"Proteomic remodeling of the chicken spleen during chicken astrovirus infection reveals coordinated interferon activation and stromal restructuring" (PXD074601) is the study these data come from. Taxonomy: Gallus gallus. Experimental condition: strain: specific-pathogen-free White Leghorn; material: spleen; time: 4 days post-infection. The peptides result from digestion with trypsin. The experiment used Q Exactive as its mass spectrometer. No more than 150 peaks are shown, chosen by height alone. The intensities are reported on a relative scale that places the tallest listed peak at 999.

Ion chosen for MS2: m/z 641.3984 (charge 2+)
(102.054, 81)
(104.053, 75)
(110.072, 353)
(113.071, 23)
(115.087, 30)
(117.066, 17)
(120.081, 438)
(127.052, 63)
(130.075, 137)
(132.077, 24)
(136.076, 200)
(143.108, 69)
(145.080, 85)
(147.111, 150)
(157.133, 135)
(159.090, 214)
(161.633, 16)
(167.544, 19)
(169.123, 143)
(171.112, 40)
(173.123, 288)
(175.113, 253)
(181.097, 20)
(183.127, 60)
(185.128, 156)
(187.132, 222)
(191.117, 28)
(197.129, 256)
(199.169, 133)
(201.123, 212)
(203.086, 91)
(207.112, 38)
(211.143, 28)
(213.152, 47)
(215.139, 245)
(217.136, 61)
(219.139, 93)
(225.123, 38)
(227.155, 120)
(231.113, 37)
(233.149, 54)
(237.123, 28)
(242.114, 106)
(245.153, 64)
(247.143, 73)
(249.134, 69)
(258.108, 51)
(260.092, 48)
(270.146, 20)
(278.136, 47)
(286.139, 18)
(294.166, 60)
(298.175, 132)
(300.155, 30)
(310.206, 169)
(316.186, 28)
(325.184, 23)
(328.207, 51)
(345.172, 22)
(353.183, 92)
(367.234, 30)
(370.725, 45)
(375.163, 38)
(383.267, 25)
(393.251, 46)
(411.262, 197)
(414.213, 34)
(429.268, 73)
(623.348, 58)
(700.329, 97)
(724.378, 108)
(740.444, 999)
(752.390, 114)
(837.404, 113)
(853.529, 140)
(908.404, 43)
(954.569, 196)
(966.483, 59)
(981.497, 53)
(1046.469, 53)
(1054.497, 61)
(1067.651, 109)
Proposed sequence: ITLTLPVLNAAR
P(correct): 0.90
Not ruled out: none
PTMs: none
Chemical formula: C58H104N16O16
Precursor mass error: +0.5 ppm
Explained intensity: 28%
Bonds covered: 4 of 11
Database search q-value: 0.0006
Precursor neutral mass: 1280.782 Da
Interpreted peaks:
- 740.444: y(7)
- 370.725: y(7)(2+)
- 853.529: y(8)
- 954.569: y(9)
- 1067.651: y(10)
- 215.139: b(2)
- 429.268: b(4)
- 414.213: y(4)-NH3
- 197.129: b(2)-H2O
- 411.262: b(4)-H2O
- 298.175: internal TLT-H2O
- 316.186: internal TLT